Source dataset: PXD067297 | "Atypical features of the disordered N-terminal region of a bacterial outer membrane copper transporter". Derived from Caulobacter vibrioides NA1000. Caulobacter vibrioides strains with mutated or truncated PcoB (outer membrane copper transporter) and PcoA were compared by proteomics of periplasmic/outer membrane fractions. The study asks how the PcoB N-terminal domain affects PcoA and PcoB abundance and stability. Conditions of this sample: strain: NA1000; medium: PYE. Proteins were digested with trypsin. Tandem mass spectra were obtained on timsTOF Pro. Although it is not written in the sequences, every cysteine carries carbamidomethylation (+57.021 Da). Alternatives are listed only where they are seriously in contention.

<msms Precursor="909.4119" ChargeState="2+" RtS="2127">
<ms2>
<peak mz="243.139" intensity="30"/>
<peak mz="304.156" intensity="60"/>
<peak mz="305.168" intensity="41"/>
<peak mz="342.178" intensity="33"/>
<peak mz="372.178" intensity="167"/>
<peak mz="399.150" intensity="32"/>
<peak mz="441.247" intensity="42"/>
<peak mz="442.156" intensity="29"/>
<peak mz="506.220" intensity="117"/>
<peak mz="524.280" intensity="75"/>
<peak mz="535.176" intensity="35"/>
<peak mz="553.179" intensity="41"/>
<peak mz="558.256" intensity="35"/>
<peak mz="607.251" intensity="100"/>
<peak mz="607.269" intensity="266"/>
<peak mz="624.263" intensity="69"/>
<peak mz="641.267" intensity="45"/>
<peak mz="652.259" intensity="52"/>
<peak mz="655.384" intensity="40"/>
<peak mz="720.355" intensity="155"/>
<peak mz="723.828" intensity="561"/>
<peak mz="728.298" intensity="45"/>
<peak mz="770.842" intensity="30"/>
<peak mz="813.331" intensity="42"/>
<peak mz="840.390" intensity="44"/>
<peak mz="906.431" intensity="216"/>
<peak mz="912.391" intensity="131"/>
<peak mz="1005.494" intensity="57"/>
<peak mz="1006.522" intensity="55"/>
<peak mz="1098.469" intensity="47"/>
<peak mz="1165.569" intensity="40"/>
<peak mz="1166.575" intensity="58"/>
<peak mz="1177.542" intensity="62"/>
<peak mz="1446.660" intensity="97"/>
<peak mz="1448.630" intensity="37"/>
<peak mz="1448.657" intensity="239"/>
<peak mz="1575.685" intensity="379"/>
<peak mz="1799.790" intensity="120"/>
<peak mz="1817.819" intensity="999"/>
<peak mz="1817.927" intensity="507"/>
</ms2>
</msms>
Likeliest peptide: LEEPGDGDVWITSDER [almost certain]
PTMs: none
Bonds covered: 9 of 15
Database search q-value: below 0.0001
Protein match: histidine kinase (ntrY, A0A0H3C8W0)
Stretches of unproven order: L1-E2, P4-D6, G7-D8, S13-D14, E15-R16
Explained peaks:
| m/z | ion |
|---|---|
| 304.16 | y2 |
| 506.22 | y4 |
| 607.27 | y5 |
| 720.36 | y6 |
| 906.43 | y7 |
| 1005.49 | y8 |
| 1177.54 | y10 |
| 1446.66 | y13 |
| 723.83 | y13(2+) |
| 1575.69 | y14 |
| 243.14 | b2 |
| 372.18 | b3 |
| 641.27 | b6 |
| 813.33 | b8 |
| 912.39 | b9 |
| 1098.47 | b10 |
| 1817.82 | p |
| 399.15 | internal-EPGD |
| 442.16 | internal-PGDGD |